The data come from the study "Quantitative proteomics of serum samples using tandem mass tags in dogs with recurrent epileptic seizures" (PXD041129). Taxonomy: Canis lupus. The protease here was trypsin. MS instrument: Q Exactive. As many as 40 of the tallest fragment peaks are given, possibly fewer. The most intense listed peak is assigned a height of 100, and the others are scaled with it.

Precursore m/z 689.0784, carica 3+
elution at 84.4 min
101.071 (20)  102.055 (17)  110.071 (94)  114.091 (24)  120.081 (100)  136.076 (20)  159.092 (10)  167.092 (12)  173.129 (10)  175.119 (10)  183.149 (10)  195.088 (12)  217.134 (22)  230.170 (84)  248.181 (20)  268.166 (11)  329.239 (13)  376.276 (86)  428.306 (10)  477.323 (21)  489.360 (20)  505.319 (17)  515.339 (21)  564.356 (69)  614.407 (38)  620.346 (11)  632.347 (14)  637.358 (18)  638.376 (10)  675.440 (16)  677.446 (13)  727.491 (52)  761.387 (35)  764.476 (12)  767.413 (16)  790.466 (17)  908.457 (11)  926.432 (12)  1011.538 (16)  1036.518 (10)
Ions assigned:
101.071	imm. Q
110.071	imm. H
159.092	imm. W
230.170	whole tag
268.166	int PIG
329.239	b1
376.276	y1
428.306	b2
489.360	y2
515.339	b3
614.407	b4
675.440	y3
727.491	b5
790.466	y4
Possible identities:
#1 (tmt)-VVSVLPIGH(ox)QDWLK(tmt): 40%
#2 (tmt)-VVSVLP(ox)IGHQDWLK(tmt): 30%
Measured neutral mass: 2064.213 Da